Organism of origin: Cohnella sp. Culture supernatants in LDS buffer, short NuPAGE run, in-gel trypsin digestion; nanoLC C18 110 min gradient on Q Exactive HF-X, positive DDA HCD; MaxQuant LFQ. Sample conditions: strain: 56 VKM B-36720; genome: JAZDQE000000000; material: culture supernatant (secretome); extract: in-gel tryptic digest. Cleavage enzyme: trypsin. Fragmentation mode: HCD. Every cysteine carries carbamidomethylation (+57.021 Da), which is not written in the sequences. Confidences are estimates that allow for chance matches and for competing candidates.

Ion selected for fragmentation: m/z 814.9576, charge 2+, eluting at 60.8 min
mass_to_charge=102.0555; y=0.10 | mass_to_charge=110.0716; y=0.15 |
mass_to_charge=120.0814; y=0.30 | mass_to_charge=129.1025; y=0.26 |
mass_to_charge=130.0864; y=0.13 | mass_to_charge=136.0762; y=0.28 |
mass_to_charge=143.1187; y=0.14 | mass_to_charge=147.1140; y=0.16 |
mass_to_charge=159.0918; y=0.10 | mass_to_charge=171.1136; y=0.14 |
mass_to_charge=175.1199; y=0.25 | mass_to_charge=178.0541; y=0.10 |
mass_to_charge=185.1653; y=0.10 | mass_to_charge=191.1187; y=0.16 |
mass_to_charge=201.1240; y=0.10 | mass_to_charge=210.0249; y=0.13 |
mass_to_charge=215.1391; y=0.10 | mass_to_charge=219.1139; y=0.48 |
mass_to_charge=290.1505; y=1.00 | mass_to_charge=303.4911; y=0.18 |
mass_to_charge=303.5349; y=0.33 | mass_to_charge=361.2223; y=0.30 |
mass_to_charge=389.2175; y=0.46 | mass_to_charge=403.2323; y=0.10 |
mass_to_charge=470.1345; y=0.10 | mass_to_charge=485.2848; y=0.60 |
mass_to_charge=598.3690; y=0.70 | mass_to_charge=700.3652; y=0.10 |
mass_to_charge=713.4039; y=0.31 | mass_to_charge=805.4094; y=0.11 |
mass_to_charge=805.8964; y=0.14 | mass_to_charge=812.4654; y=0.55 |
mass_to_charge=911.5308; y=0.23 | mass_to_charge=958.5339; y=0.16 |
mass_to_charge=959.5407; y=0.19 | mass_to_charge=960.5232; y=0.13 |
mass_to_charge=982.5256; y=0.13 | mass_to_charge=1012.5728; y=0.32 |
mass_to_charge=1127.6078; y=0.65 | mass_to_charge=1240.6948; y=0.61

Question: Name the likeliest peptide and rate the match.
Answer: AFAVIDTVVDLPNVR (prob. 99%)

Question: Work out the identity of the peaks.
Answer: 290.1505 b3, 598.3690 y5, 1127.6078 y10, 1240.6948 y11, 485.2848 y4, 812.4654 y7, 219.1139 b2, 389.2175 b4, 1012.5728 y9, 713.4039 y6, 120.0814 immonium F, 361.2223 a4, 175.1199 y1, 911.5308 y8, 191.1187 a2, 171.1136 internal-AV, 143.1187 internal-AV-CO, 201.1240 internal-TV, 700.3652 b7-H2O

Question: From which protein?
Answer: BMP family protein (KB449_30255, A0ABT6TQX9, Cohnella hashimotonis), residues 141 to 155.

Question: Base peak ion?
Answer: mz=290.1505; ion=b3; description=the first 3 residues (AFA), charge 1+

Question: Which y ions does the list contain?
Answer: y1, y4, y5, y6, y7, y8, y9, y10 and y11.